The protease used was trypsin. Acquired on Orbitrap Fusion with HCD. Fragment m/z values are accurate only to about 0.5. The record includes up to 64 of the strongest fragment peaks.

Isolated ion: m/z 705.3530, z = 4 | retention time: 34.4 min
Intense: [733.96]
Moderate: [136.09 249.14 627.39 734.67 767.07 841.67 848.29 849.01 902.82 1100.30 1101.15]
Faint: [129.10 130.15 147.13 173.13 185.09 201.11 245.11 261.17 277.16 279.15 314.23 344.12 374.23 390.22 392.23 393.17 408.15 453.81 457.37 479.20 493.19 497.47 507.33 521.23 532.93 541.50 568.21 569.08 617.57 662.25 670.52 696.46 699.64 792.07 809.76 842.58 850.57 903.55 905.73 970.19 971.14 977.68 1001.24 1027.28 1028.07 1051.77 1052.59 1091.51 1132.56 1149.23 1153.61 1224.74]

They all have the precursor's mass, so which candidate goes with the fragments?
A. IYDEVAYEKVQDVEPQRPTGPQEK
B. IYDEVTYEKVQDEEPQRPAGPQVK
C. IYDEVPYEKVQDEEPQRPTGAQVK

Answer: C

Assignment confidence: high
Ion assignments: y1+ at 147.13, y10++ at 541.50, y12++ at 670.52, y14++ at 792.07, y15++ at 841.67, y16++ at 905.73, y17++ at 970.19, y19++ at 1100.30, y19+++ at 733.96, y22+++ at 848.29, y23+++ at 902.82, b2+ at 277.16, b3+ at 392.23, b4+ at 521.23, y1-H2O+ at 129.10, a2+ at 249.14, Imm-Y at 136.09, b3+ iso1 at 393.17